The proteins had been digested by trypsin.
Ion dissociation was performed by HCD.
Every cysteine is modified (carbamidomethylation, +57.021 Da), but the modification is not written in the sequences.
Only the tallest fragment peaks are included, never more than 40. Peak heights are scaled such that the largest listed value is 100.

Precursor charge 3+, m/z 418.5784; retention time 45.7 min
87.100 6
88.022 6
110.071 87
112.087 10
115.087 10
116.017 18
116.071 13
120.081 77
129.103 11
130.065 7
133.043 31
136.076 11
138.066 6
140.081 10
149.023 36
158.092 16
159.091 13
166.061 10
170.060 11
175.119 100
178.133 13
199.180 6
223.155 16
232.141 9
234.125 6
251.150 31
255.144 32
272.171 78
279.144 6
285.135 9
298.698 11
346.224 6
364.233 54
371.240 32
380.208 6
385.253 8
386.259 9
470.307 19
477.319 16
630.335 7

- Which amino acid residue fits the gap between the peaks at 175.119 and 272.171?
  The gap equals 97.052 and corresponds to proline (P), which has a residue mass of 97.053.

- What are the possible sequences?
  LIHLFCVVPR (confidence 95%)

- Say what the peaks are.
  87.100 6 ?
88.022 6 ?
110.071 87 H immonium
112.087 10 R-NH3 immonium
115.087 10 ?
116.017 18 ?
116.071 13 ?
120.081 77 F immonium
129.103 11 ?
130.065 7 ?
133.043 31 C(cam) immonium
136.076 11 ?
138.066 6 ?
140.081 10 ?
149.023 36 ?
158.092 16 y1-NH3
159.091 13 ?
166.061 10 ?
170.060 11 ?
175.119 100 y1
178.133 13 ?
199.180 6 a2
223.155 16 internal IH-CO
232.141 9 ?
234.125 6 ?
251.150 31 internal IH
255.144 32 y2-NH3
272.171 78 y2
279.144 6 ?
285.135 9 ?
298.698 11 ?
346.224 6 b3-H2O
364.233 54 b3
371.240 32 y3
380.208 6 ?
385.253 8 ?
386.259 9 ?
470.307 19 y4
477.319 16 b4
630.335 7 y5